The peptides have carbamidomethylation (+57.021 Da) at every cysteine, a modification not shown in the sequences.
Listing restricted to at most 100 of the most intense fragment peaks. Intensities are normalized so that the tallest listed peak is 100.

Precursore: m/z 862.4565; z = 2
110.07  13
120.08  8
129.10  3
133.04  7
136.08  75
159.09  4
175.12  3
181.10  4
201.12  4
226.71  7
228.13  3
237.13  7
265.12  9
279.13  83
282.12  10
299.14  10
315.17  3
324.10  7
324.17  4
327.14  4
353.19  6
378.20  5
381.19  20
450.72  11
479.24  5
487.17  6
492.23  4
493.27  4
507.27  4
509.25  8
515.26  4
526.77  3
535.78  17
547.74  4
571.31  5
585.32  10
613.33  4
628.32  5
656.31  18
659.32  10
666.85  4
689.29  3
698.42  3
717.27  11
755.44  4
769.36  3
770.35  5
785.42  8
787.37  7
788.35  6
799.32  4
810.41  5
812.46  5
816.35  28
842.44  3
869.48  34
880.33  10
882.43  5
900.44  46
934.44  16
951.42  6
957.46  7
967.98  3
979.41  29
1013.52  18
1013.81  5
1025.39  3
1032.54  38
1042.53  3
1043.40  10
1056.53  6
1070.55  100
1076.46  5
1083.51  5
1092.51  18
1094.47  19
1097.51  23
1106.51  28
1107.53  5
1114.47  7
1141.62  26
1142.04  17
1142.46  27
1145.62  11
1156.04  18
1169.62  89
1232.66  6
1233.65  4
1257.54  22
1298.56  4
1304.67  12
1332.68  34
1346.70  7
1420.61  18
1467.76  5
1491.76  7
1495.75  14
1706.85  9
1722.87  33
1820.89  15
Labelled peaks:
* 136.08 = Imm-Y
* 175.12 = y1
* 265.12 = b2
* 378.20 = b3
* 698.42 = y6
* 755.44 = y7
* 812.46 = y8
* 869.48 = y9
* 1032.54 = y10
* 1106.51 = b11-17
* 1145.62 = y11
* 1232.66 = y12
* 1346.70 = y13
Ranking:
- TYLNSLYGGGPEIAIR | 95%
Share of listed intensity explained: 17%
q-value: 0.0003
Protein: Ubiquitin carboxyl-terminal hydrolase 20 (USP20, Q9Y2K6)
Residues: 874-889
Measured neutral mass: 1722.898 Da
Specificity: one end was not made by the enzyme
Order not fixed by the main ion series: T1-Y2, P11-I15

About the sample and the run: Source organism: Homo sapiens. The sample: material: cell lysate immunoprecipitate; genotype: USP20-Flag overexpression; treatment: anti-Flag (USP20-Flag) pull-down. Protease: trypsin. Spectra were acquired on Orbitrap Exploris 480. Peaks come from MaxQuant's processed lists, in which most multiply charged fragments are given as 1+.